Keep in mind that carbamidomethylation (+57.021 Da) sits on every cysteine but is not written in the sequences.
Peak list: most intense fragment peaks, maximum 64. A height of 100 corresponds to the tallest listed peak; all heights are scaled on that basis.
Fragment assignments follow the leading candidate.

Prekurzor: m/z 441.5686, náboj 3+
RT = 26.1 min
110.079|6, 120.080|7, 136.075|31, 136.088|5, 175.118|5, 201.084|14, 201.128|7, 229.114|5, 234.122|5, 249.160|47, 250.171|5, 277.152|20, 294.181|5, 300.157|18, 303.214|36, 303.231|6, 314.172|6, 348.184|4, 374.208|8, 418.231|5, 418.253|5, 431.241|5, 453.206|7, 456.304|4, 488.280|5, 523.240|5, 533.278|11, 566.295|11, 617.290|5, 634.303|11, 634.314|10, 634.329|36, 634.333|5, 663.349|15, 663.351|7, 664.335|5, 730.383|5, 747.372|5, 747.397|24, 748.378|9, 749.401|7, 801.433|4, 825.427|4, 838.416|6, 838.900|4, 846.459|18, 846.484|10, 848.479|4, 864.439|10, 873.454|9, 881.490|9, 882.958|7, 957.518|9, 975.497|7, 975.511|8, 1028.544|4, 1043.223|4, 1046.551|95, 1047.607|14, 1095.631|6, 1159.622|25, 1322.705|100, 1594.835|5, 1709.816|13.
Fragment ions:
175.118  y1 +R
303.214  y2 +K
533.278  y4 +DD
634.314  y5 +T
747.397  y6 +L
374.208  y6 2+
846.459  y7 +V
975.511  y8 +E
1046.551  y9 +A
1159.622  y10 +L
277.152  b2 +YL
617.290  y5-NH3
730.383  y6-NH3
957.518  y8-H2O
1028.544  y9-H2O
249.160  a2
300.157  AEV internal
314.172  LAE internal
136.075  immonium Y
Best hit: YLAEVLTDDKR, probability 99%
Molecular formula: C58H95N15O20
Monoisotopic mass: 1321.6878 Da
Explained intensity: 47%
Organism: Schistosoma haematobium
Precursor neutral mass: 1321.684 Da
Stretches of unproven order: none

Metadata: Organism(s): Schistosoma haematobium. Experimental condition: strain: Egyptian strain. Proteolysis: trypsin. Spectrometer: TripleTOF 5600.